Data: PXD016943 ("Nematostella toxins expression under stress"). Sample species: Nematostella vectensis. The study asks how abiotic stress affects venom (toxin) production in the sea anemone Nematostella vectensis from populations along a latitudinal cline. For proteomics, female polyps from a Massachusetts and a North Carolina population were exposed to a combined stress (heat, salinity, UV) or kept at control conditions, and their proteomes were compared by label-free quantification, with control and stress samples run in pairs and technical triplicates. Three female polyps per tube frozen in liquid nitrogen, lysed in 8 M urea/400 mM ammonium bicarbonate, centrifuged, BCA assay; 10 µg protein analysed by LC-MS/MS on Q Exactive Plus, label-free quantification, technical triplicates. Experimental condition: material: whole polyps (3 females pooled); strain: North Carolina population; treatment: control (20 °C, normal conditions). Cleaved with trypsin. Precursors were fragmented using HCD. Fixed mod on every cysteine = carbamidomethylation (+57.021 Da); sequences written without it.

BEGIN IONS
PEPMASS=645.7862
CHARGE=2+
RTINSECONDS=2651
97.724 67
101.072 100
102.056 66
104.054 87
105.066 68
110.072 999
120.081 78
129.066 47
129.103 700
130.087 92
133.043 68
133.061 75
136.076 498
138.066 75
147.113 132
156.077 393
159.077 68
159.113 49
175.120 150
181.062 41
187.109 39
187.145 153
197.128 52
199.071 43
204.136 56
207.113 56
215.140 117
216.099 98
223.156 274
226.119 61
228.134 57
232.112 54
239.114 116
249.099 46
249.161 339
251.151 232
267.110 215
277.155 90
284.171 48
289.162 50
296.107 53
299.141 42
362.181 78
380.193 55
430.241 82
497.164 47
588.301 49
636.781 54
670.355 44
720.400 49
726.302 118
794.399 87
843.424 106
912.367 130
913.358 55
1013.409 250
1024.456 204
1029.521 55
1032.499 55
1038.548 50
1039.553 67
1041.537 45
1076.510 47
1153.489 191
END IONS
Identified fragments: 175.120 [y1 +R] | 794.399 [y6] | 1024.456 [y8 +DD] | 1153.489 [y9 +E] | 267.110 [b2 +HE] | 497.164 [b4 +DD] | 249.099 [b2-H2O] | 239.114 [a2] | 636.781 [prec-H2O++] | 101.072 [imm. Q] | 102.056 [imm. E] | 110.072 [imm. H] | 120.081 [imm. F] | 133.043 [imm. C(cam)]
Peptide: HEDDQCLAFR
Estimated probability: 0.70